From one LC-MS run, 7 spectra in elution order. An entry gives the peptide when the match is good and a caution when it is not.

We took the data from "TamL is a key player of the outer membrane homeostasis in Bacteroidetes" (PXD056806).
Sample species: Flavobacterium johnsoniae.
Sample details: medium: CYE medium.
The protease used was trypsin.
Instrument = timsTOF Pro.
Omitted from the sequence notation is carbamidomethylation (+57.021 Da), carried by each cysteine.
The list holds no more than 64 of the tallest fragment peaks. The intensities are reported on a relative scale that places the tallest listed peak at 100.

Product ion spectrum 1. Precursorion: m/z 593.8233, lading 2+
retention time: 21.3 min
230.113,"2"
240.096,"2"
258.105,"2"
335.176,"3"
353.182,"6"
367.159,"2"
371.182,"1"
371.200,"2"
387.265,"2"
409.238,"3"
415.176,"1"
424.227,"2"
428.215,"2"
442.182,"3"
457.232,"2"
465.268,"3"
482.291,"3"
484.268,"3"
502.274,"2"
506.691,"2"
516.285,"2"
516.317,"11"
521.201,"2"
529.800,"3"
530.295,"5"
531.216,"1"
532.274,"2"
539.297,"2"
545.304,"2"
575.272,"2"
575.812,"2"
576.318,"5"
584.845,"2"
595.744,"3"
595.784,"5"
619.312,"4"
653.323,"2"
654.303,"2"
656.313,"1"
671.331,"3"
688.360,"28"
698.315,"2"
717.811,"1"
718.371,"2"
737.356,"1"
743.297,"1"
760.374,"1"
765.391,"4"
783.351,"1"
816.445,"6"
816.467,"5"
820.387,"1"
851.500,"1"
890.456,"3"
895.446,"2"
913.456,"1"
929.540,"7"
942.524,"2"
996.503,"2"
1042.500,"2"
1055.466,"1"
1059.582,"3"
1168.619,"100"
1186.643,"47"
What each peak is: 387.27 [y_3], 516.32 [y_4], 688.36 [y_6], 816.47 [y_7], 929.54 [y_8], 465.27 [y_8 2+], 529.80 [y_9 2+], 258.11 [b_2], 671.33 [b_6], 913.46 [b_8], 457.23 [b_8 2+], 240.10 [b_2-H2O], 353.18 [b_3-H2O], 653.32 [b_6-H2O], 654.30 [b_6-NH3], 783.35 [b_7-NH3], 895.45 [b_8-H2O], 230.11 [a_2], 415.18 [internal GDEL]
Interpretation: QELKGDELVR (99%)

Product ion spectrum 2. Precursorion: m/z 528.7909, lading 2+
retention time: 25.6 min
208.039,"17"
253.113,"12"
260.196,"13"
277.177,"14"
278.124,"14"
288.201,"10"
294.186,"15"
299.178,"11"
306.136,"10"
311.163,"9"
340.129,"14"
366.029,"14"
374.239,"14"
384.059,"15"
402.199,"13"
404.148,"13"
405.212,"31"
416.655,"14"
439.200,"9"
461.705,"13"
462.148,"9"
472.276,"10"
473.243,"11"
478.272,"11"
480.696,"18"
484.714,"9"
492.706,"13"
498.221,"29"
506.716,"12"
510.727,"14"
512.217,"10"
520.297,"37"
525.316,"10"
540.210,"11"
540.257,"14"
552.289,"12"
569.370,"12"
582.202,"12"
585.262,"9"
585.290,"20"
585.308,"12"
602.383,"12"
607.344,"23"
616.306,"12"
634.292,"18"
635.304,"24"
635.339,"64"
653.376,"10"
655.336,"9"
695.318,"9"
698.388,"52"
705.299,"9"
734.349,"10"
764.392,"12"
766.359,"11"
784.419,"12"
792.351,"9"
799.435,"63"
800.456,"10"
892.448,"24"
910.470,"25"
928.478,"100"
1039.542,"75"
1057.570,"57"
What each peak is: 294.19 [y_2], 585.31 [y_4], 698.39 [y_5], 799.44 [y_6], 928.48 [y_7], 472.28 [b_4], 635.34 [b_5], 910.47 [b_7], 405.21 [y_3-NH3], 892.45 [b_7-H2O], 607.34 [a_5], 439.20 [internal YQF]
Interpretation: KETIYQFK (99%)

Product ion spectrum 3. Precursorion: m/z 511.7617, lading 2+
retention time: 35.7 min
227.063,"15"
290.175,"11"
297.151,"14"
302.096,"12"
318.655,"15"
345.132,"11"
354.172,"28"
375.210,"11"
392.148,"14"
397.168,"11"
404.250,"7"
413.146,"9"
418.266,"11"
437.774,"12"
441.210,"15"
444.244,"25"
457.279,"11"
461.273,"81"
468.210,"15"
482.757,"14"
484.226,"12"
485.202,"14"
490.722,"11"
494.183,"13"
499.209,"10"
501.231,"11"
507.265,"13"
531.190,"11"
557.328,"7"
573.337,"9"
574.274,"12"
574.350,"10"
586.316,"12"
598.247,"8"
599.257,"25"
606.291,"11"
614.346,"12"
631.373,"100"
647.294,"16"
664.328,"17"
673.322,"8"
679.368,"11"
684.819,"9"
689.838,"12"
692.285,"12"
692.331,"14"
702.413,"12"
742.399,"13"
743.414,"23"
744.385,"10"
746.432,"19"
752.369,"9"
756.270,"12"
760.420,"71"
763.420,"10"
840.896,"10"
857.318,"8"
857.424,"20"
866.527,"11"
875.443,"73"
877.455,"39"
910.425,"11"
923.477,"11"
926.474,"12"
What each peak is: 461.27 [y_4], 574.35 [y_5], 631.37 [y_6], 760.42 [y_7], 875.44 [y_8], 392.15 [b_3], 444.24 [y_4-NH3], 557.33 [y_5-NH3], 614.35 [y_6-NH3], 742.40 [y_7-H2O], 857.42 [y_8-H2O], 302.10 [internal DQ(deam)G]
Interpretation: FDQ(deam)GINSIK (99%)

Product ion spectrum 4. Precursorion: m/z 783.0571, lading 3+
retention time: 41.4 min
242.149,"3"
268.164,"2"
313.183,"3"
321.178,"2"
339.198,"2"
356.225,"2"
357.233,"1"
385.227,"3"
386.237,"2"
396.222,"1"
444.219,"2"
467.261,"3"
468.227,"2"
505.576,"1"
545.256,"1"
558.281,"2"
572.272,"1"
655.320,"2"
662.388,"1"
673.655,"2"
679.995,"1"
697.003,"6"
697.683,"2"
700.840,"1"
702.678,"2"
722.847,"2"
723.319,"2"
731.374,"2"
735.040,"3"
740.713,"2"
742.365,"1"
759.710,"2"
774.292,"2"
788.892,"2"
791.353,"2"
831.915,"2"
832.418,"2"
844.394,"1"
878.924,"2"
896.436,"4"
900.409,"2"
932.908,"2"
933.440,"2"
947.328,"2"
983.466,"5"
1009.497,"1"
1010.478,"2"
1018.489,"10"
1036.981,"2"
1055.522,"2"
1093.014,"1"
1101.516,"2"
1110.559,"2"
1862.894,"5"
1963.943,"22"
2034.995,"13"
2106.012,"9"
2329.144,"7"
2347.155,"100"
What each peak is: 321.18 [y_3], 831.92 [y_14 2+], 896.44 [y_15 2+], 1862.89 [y_16], 1963.94 [y_17], 2035.00 [y_18], 2106.01 [y_19], 702.68 [y_19 3+], 242.15 [b_3], 313.18 [b_4], 444.22 [y_8-H2O 2+], 1009.50 [y_18-NH3 2+], 1101.52 [y_20-NH3 2+], 467.26 [b_6-H2O], 2347.16 [precursor], 832.42 [y_14 2+ iso1]
Interpretation: AGLAATAESYKQHNQDLIN(deam)SSK (30%); AGLAATAESYKQHN(deam)QDLINSSK (20%); AGLAATAESYKQ(deam)HNQDLINSSK (15%); AGLAATAESYKQHNQ(deam)DLINSSK (15%)

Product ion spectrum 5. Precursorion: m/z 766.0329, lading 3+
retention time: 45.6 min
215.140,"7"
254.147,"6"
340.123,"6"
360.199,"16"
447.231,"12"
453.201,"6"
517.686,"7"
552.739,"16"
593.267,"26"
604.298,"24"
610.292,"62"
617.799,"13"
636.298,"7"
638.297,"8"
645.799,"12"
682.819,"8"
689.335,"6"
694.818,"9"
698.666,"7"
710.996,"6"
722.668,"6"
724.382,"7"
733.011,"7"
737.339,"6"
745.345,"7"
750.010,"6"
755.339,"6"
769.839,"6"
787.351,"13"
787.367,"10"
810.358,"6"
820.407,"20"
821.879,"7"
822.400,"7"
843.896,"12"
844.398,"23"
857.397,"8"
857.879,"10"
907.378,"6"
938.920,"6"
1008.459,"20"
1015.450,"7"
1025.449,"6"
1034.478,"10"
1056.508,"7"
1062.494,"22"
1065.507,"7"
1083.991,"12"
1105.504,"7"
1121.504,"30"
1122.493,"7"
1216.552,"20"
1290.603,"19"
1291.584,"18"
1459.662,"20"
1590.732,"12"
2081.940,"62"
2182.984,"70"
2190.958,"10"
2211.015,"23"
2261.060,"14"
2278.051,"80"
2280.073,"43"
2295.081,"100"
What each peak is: 360.20 [y_3], 447.23 [y_4], 610.29 [y_5], 1062.49 [y_10], 2081.94 [y_19], 2182.98 [y_20], 215.14 [b_2], 1121.50 [b_10], 617.80 [b_11 2+], 694.82 [b_13 2+], 1459.66 [b_14], 787.35 [b_15 2+], 843.90 [b_16 2+], 593.27 [y_5-NH3], 820.41 [y_7-NH3], 254.15 [b_3-H2O], 552.74 [b_10-NH3 2+], 340.12 [internal GN(-nh3)AN], 844.40 [b_16 2+ iso1]
Interpretation: LTGSYYHNANLGN(-nh3)ANIYSANR (40%); LTGSYYHNANLGNAN(-nh3)IYSANR (35%)

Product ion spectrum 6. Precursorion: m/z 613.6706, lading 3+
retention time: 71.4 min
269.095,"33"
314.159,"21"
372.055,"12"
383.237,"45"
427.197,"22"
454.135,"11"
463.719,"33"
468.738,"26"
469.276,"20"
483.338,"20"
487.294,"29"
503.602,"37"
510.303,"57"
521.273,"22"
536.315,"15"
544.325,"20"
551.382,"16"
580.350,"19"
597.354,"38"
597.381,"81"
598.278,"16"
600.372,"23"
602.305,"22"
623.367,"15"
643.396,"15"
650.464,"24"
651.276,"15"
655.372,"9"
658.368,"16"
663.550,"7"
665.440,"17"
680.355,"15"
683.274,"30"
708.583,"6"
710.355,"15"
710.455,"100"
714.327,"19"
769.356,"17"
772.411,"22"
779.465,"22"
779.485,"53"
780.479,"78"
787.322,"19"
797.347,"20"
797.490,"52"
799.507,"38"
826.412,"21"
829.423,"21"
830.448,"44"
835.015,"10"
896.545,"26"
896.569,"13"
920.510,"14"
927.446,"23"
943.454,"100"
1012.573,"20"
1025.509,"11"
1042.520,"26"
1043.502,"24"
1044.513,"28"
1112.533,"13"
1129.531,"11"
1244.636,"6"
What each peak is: 829.42 [y_7], 943.45 [y_8], 1042.52 [y_9], 1129.53 [y_10], 483.34 [b_5], 597.38 [b_6], 710.46 [b_7], 797.49 [b_8], 896.55 [b_9], 463.72 [y_8-NH3 2+], 1025.51 [y_9-NH3], 1112.53 [y_10-NH3], 580.35 [b_6-NH3], 779.49 [b_8-H2O]
Interpretation: KIGALNLSVNGN(deam)FSYIK (50%); KIGALNLSVN(deam)GNFSYIK (35%)

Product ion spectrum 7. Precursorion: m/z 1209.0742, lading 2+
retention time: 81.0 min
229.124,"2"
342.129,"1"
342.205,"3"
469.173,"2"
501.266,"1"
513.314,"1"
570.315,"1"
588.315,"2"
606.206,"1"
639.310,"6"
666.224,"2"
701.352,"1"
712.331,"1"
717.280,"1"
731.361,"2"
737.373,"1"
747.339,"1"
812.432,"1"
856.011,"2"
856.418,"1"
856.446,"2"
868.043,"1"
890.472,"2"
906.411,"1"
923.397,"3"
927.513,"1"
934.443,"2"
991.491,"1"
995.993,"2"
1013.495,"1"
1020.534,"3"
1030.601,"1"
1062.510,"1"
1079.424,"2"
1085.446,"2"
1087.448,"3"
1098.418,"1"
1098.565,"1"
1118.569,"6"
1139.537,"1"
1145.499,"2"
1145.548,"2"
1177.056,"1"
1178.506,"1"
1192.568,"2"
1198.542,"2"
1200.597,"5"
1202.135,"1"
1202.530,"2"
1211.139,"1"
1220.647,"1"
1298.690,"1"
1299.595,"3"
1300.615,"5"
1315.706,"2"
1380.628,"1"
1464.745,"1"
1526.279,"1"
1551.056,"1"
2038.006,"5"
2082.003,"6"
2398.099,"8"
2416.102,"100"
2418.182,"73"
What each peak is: 639.31 [y_6], 1085.45 [y_10], 1198.54 [y_11], 1299.60 [y_12], 342.21 [b_3], 570.32 [b_5], 856.45 [b_8], 1118.57 [b_10], 1380.63 [y_13-H2O]
Interpretation: IDLLDASQYVTIMN(deam)EAYTNGGK (65%)